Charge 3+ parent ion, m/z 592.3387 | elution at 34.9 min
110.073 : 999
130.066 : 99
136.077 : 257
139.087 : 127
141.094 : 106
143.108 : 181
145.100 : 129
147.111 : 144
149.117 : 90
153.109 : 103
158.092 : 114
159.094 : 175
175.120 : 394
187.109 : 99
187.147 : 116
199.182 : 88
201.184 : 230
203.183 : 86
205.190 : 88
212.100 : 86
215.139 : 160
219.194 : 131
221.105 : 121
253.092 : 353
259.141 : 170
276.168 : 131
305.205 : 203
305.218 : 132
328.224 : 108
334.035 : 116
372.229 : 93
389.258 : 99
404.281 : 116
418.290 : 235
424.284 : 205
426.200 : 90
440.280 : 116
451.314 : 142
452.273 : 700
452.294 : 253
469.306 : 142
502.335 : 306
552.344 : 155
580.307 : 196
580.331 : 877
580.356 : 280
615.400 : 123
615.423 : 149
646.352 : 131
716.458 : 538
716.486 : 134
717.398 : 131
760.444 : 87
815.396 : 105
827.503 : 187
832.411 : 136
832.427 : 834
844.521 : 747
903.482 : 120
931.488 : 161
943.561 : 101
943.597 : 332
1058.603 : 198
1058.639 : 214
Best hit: [iTRAQ8plex]-FQHDVQTLLLTR, very strong
Formula: C73[13C]7H131N22[15N]O22 | Theoretical neutral mass: 1774.0044 Da | Precursor mass error: -5.7 ppm | Share of listed intensity explained: 60% | From protein: SAM domain-containing protein (SAMD9L, A0ABI7WMZ1) | Protein positions: 1030-1041 | Neutral mass: 1773.994 Da | Order not fixed by the main ion series: none
Matched peaks: 110.073 imm. H | 158.092 y1-NH3 | 175.120 y1 | 215.139 int TL | 253.092 int HD | 259.141 y2-NH3 | 276.168 y2 | 328.224 int TLL | 372.229 y3-NH3 | 389.258 y3 | 424.284 a1 | 452.273 b1 | 502.335 y4 | 552.344 a2 | 580.331 b2 | 615.423 y5 | 716.458 y6 | 717.398 b3 | 815.396 b4-NH3 | 827.503 y7-NH3 | 832.427 b4 | 844.521 y7 | 931.488 b5 | 943.597 y8 | 1058.603 y9

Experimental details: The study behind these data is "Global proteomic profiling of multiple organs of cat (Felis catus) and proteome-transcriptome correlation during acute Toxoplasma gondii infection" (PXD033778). organism=Felis catus. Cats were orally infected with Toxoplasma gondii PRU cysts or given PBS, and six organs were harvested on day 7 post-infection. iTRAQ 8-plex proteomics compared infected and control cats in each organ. Sample details: time: 7 days post-infection. Proteolysis: trypsin. Data acquired on TripleTOF 5600.